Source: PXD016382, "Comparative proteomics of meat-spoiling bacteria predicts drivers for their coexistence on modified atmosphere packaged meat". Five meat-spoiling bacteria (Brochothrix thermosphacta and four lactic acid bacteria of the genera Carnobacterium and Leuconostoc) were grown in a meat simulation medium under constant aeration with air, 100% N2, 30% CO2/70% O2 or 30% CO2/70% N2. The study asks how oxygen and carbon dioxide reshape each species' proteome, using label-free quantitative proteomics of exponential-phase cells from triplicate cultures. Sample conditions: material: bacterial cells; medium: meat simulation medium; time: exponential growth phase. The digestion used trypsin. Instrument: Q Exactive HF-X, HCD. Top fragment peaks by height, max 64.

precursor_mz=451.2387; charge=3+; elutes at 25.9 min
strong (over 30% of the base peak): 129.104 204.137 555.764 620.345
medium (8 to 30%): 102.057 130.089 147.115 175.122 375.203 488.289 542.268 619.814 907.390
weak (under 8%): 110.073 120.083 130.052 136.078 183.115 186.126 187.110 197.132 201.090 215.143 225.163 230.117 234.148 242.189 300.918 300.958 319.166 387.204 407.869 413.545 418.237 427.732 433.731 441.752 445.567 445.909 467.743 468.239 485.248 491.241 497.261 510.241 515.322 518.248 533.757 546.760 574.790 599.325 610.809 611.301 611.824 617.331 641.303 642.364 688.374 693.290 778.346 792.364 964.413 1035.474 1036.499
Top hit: LKEDRYEVDGK, probability 99%
Mods: none | Theoretical neutral mass: 1350.6779 Da | Mass error: +12.1 ppm | Explained intensity: 58% | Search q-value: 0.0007 | Precursor neutral mass: 1350.694 Da | Order not shown by the fragments: Y6-E7
Peak identities:
- y(1)-H2O, 129.104
- y(2), 204.137
- y(9) 2+, 555.764
- y(10) 2+, 619.814
- y(1), 147.115
- imm. E, 102.057
- y(1)-NH3, 130.089
- y(2)-H2O, 186.126
- imm. Y, 136.078
- y(3), 319.166
- b(9) 2+, 574.790
- y(8) 2+, 491.241
- y(9)-H2O 2+, 546.760
- y(10) 3+, 413.545
- y(10)-NH3 2+, 611.301
- y(2)-NH3, 187.110
- b(2), 242.189
- b(7) 2+, 467.743
- b(2)-NH3, 225.163
- y(10)-H2O 2+, 610.809
- b(5), 642.364
- precursor-NH3 3+, 445.567
- y(4), 418.237
- y(7) 2+, 433.731
Looks chimeric with: M(+15.99)KQEEAELAER [z=3] - y(1) 175.122, y(3) 375.203, y(4) 488.289, y(5) 617.331, y(6) 688.374